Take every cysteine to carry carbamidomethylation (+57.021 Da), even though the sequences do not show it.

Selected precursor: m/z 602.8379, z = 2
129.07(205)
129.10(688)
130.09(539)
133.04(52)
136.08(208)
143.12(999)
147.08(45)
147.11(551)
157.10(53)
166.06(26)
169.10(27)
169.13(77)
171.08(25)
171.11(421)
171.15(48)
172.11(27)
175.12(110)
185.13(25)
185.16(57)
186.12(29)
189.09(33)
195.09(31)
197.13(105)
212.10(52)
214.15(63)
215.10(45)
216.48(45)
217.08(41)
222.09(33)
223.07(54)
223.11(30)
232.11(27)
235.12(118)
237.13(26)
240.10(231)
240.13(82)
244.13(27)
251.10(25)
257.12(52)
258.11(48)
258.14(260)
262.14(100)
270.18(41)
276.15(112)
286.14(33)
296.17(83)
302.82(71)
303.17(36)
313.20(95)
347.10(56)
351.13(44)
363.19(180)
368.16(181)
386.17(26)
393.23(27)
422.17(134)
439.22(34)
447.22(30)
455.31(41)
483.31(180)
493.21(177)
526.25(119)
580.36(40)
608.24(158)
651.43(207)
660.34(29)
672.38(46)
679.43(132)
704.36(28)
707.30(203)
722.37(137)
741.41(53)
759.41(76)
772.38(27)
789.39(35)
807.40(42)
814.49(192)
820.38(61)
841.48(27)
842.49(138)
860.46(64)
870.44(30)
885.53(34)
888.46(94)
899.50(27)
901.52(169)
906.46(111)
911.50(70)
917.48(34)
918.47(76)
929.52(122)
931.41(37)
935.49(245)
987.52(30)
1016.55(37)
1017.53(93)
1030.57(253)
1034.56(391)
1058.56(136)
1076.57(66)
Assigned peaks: 147.11: y1 | 276.15: y2 | 363.19: y3 | 526.25: y4 | 722.37: y6 | 935.49: y8 | 1034.56: y9 | 171.11: b2 | 270.18: b3 | 483.31: b5 | 580.36: b6 | 679.43: b7 | 842.49: b8 | 929.52: b9 | 1058.56: b10 | 129.10: y1-H2O | 130.09: y1-NH3 | 258.14: y2-H2O | 704.36: y6-H2O | 860.46: y7-H2O | 917.48: y8-H2O | 918.47: y8-NH3 | 1016.55: y9-H2O | 1017.53: y9-NH3 | 911.50: b9-H2O | 143.12: a2 | 455.31: a5 | 651.43: a7 | 814.49: a8 | 901.52: a9 | 1030.57: a10 | 157.10: VG internal | 169.13: PV-CO internal | 189.09: SE-CO internal | 197.13: PV internal | 217.08: SE internal | 223.11: YS-CO internal | 251.10: YS internal | 313.20: VGR internal | 447.22: PVYS internal | 136.08: imm Y
Sequence: AVVGRPVYSEK (0.99)
Chemical formula: C54H89N15O16
Monoisotopic mass: 1203.6612 Da
Error: +0.1 ppm
Bond coverage: 8 of 10
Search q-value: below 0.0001
Order taken from the database: A1-V2, G4-R5
Likely co-fragmented peptide: EQQIVDACDK, 2+, precursor 603.28. Ions: 258.11: b2 | 262.14: y2 | 386.17: b3 | 422.17: y3 | 493.21: y4 | 608.24: y5 | 707.30: y6 | 820.38: y7

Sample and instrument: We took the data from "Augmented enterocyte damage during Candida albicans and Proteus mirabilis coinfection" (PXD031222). Species in the dataset: Candida albicans and Proteus mirabilis HI4320. The protein sample was treated with trypsin for digestion. Instrument of acquisition: Q Exactive HF.